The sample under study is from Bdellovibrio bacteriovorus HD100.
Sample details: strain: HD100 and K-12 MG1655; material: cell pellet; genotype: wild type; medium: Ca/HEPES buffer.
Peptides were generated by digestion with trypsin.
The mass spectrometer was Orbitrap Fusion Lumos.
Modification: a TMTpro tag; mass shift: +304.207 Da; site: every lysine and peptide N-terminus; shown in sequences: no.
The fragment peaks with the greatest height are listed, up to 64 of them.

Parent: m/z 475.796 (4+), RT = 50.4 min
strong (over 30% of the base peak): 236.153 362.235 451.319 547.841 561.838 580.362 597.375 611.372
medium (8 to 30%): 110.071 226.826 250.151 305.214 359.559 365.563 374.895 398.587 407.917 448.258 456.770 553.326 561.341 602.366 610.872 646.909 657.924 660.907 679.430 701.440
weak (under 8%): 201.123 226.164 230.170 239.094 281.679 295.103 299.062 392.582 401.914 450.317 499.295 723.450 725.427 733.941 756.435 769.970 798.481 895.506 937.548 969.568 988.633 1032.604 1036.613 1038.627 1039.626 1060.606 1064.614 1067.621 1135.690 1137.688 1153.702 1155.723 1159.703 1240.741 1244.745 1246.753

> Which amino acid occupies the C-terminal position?
Lysine, written K.

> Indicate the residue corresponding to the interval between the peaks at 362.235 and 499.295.
Observed 137.060, residue mass 137.059, matched to histidine (H).

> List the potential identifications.
GHSGIRPLVVEK
Match confidence: 99%

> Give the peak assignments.
H immonium 110.071, y1 2+ 226.164, b2 2+ 250.151, y2-H2O 2+ 281.679, intact tag 305.214, b1 362.235, b8 3+ 374.895, b9 3+ 407.917, b6-NH3 2+ 448.258, y1 451.319, b6 2+ 456.770, b2 499.295, b8-NH3 2+ 553.326, b8 2+ 561.838, y2 580.362, b9-H2O 2+ 602.366, b9 2+ 611.372, y9 2+ 657.924, b10 2+ 660.907, y3 679.430, y10 2+ 701.440, b11 2+ 725.427, b5 756.435, y11 2+ 769.970, b6-NH3 895.506, y6 988.633

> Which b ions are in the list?
b1, b2, b5, b6, b8, b9, b10 and b11.

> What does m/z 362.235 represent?
The ion b1 gives the peak at m/z 362.235; it corresponds to the first residue (G), charge 1+.

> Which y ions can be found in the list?
y1, y2, y3, y6, y9, y10 and y11.